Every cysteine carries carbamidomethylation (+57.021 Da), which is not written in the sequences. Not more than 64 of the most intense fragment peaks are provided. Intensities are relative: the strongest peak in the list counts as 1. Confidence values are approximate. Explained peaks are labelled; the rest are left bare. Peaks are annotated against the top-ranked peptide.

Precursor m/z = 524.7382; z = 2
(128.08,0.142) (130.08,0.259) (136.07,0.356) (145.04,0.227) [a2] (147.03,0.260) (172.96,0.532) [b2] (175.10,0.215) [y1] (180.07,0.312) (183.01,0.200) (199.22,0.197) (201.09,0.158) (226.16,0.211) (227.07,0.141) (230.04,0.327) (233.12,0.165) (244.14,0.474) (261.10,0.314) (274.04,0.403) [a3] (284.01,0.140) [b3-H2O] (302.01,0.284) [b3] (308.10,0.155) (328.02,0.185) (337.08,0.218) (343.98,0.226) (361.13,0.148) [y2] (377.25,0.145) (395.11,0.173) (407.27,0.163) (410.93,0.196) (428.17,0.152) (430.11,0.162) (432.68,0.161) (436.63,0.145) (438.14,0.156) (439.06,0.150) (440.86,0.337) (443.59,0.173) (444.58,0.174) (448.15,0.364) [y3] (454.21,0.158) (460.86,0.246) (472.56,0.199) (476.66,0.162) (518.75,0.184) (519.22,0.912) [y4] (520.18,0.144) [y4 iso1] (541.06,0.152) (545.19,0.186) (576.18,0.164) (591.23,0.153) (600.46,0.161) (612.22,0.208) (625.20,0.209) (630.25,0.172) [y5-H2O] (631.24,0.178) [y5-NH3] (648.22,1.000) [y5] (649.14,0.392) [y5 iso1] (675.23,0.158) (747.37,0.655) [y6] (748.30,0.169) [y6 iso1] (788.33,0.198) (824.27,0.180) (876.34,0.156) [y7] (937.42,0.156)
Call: GDEVEASWR, 99%
Modifications: none
Molecular formula: C44H65N13O17
Theoretical neutral mass: 1047.4621 Da
Precursor mass error: -0.3 ppm
Explained intensity: 39%
Bonds covered: 7 of 8
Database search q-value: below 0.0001
Protein match: Glucose-6-phosphate 1-dehydrogenase (zwf, Q118F3)
Organism: Trichodesmium erythraeum
Neutral mass: 1047.462 Da
Stretches of unproven order: G1-D2

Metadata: The sample derives from Trichodesmium erythraeum IMS101. Experimental condition: strain: IMS101. The digestion used trypsin. The mass spectrometer used for acquisition was Orbitrap Fusion. Fragments were measured at unit resolution, so match them within 0.5 m/z.